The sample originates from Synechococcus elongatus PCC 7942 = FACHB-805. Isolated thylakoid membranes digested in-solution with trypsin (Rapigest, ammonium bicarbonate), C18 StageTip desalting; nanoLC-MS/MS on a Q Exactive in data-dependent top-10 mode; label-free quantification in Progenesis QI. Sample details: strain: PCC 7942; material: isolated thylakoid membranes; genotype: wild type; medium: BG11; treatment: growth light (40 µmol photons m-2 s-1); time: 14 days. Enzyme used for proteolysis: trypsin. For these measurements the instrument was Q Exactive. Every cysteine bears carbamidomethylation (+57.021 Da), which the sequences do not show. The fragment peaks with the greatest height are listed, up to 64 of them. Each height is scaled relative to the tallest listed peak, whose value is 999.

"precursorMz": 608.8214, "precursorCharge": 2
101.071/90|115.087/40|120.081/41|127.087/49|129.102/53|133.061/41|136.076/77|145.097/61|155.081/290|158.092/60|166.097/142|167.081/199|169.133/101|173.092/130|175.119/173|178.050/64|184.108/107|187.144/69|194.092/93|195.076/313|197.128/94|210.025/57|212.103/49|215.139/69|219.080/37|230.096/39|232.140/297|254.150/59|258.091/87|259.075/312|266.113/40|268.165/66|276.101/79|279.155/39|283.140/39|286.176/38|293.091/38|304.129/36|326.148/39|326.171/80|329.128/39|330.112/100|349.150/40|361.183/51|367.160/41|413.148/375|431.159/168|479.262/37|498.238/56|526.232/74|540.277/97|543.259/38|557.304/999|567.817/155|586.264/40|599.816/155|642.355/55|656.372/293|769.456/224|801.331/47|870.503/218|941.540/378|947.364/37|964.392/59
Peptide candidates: {"QM(ox)ATLVPVEGR": "high, 99%"}
Modified residues: oxidation on M2 | Chemical formula: C51H89N15O17S | Intensity explained: 66% | Backbone bonds with an ion: 8 of 10 | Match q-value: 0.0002 | Neutral mass: 1215.628 Da
Assigned peaks: 101.071: a(1), 145.097: internal AT-CO, 155.081: internal AT-H2O, 158.092: y(1)-NH3, 169.133: internal VP-CO, 173.092: internal AT, 175.119: y(1), 187.144: internal TL-CO, 197.128: internal VP, 212.103: b(2)-CH4SO, 215.139: internal TL, 219.080: internal M(ox)A, 232.140: y(2), 258.091: b(2)-H2O, 259.075: b(2)-NH3, 268.165: internal ATL-H2O, 276.101: b(2), 279.155: y(5)++, 283.140: b(3)-CH4SO, 286.176: internal ATL, 326.171: internal PVE, 329.128: b(3)-H2O, 330.112: b(3)-NH3, 361.183: y(3), 431.159: b(4)-NH3, 540.277: y(5)-NH3, 543.259: b(5)-H2O, 557.304: y(5), 599.816: prec-H2O++, 656.372: y(6), 769.456: y(7), 870.503: y(8), 941.540: y(9)